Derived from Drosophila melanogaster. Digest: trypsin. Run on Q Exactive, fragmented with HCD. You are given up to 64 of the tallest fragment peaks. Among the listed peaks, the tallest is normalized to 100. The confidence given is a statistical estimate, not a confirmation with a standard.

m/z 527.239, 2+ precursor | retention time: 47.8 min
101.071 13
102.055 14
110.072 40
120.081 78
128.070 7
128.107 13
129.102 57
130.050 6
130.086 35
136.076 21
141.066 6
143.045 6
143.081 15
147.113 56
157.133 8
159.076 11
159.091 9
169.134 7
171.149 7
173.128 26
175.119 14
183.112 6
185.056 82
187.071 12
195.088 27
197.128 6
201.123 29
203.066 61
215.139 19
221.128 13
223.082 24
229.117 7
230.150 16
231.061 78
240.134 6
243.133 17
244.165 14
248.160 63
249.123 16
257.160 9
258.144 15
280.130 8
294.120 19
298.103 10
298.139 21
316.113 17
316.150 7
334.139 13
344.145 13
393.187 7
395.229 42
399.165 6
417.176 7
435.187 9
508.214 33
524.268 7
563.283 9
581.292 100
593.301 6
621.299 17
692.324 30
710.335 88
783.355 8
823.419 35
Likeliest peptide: DDLEGEFTK (confidence 99%)
Mods: none
Theoretical neutral mass: 1052.4662 Da
Backbone bonds with an ion: 7 of 8
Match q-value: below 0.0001
Protein match: RNA-binding protein Rsf1 (Rsf1, Q24491)
Location: 21-29
Order not fixed by the main ion series: none
Explained peaks: y1 = 147.11, y2 = 248.16, y3 = 395.23, y4 = 524.27, y5 = 581.29, y6 = 710.34, y7 = 823.42, b2 = 231.06, b3 = 344.15, y1-H2O = 129.10, y1-NH3 = 130.09, y2-H2O = 230.15, y5-H2O = 563.28, y6-H2O = 692.32, a2 = 203.07, a3 = 316.15, int EG-CO = 159.08, int EG = 187.07, int DL-CO = 201.12, int LE-CO = 215.14, int FT-CO = 221.13, int DL = 229.12, int LE = 243.13, int FT = 249.12, int EGE-H2O = 298.10, int EGE = 316.11, int GEF = 334.14, int GEFT = 435.19, imm(E) = 102.06, imm(F) = 120.08